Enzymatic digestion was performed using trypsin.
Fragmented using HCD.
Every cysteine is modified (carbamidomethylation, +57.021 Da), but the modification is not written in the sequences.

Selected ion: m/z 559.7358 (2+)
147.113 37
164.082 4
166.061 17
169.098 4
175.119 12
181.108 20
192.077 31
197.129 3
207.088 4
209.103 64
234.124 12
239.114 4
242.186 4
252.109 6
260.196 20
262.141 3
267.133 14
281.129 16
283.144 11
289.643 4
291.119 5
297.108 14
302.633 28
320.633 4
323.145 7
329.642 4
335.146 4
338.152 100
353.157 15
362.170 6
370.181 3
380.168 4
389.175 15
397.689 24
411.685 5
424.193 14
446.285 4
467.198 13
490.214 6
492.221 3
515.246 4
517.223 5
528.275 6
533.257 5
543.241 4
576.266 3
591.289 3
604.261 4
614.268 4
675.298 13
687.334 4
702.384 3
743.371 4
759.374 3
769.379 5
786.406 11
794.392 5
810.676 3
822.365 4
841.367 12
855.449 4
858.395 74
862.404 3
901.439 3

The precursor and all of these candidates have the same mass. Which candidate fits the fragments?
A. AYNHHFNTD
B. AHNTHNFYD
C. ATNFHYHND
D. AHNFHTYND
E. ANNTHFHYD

It is B, AHNTHNFYD.

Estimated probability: 98%
Peak identities:
- y2, 297.108
- b2, 209.103
- b3, 323.145
- b4, 424.193
- b5++, 281.129
- b6, 675.298
- b6++, 338.152
- b7, 822.365
- b7++, 411.685
- b5-H2O, 543.241
- b6-NH3++, 329.642
- a2, 181.108
- internal-HNT-H2O, 335.146
- internal-HNT, 353.157
- internal-NTHN, 467.198
- internal-HNTH, 490.214